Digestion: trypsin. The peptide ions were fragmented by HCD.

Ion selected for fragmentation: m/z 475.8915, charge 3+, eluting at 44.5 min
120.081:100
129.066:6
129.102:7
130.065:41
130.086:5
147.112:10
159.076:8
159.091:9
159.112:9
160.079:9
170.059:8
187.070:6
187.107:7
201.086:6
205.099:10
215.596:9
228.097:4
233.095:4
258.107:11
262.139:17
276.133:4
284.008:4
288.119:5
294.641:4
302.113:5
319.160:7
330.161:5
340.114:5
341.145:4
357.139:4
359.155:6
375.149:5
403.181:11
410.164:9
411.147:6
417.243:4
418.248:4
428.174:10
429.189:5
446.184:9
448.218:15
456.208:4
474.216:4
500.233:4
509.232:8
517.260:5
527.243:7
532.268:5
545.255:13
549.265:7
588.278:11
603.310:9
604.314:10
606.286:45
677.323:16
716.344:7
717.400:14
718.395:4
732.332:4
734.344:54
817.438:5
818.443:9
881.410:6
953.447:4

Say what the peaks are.
y1 (147.112); y2 (262.139); y3 (448.218); y4 (549.265); y5 (606.286); y6 (677.323); y7 (734.344); y8 (881.410); b2 (187.107); b5 (474.216); b6 (545.255); y1-18 (129.102); y1-17 (130.086); y5-18 (588.278); y5-18^2 (294.641); y6-18^2 (330.161); b5-18 (456.208); b6-18 (527.243); a2 (159.112); a6 (517.260); int. GA (129.066); int. TG (159.076); int. GE (187.070); int. EA (201.086); int. GEA (258.107); int. AFG (276.133); int. TGE (288.119); int. WD (302.113); int. TGEA (359.155); int. STGE (375.149); immonium F (120.081); immonium W (159.091)

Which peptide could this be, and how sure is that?
- VSTGEAFGAGTWDK, firm, 99%

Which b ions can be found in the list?
b2, b5 and b6.

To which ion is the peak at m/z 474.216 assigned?
m/z 474.216 = b5; the first 5 residues (VSTGE), charge 1+.

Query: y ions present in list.
y1, y2, y3, y4, y5, y6, y7 and y8.